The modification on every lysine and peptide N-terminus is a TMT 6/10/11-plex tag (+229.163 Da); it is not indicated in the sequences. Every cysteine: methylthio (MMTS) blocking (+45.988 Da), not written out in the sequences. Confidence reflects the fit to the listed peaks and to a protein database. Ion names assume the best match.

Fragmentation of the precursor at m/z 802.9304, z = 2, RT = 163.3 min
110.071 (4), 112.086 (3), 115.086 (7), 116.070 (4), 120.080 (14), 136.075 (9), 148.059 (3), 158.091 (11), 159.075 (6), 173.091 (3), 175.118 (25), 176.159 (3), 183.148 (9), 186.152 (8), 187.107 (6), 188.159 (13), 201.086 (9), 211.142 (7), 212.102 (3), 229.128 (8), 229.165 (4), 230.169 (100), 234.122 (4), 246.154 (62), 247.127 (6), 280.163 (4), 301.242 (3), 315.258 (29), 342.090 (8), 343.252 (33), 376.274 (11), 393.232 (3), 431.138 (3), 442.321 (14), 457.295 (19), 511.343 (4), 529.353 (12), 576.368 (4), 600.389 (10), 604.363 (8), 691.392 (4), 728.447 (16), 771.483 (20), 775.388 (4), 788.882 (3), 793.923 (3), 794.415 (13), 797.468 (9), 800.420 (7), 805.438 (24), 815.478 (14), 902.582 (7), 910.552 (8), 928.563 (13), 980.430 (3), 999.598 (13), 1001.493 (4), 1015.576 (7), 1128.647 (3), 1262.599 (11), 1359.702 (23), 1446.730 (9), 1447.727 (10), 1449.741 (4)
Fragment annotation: 112.086 Imm-R-NH3; 120.080 Imm-F; 158.091 y1-NH3; 159.075 internal-SA; 175.118 y1; 183.148 internal-PL-CO; 211.142 internal-PL; 212.102 internal-NP; 229.128 y2-NH3; 230.169 cleaved tag; 246.154 y2; 315.258 a1; 343.252 b1; 457.295 b2; 576.368 a3; 604.363 b3; 691.392 b4; 793.923 p-H2O++; 794.415 p-NH3++; 800.420 y8; 805.438 b5; 1001.493 y10; 1015.576 b7; 1262.599 y12; 1359.702 b11
Best match: INFSNPLSAADAR
P(correct): 99%
Chemical formula: C67[13C]4H114N19[15N]O22 | Calculated mass: 1603.8521 Da | Backbone bonds with an ion: 8 of 12 | Observed mass: 1603.846 Da | Order taken from the database: P6-L7, S8-D11
Another precursor seems to contribute: IVSAQSLAEDDVE/2 at m/z 802.91, with 148.059 y1; 247.127 y2; 442.321 b2; 529.353 b3; 600.389 b4; 728.447 b5; 815.478 b6; 928.563 b7; 999.598 b8

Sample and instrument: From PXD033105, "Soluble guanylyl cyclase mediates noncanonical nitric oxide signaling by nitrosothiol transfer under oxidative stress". Species listed for the study: Mus musculus and Rattus norvegicus. Enzyme: trypsin. Spectra from Q Exactive HF.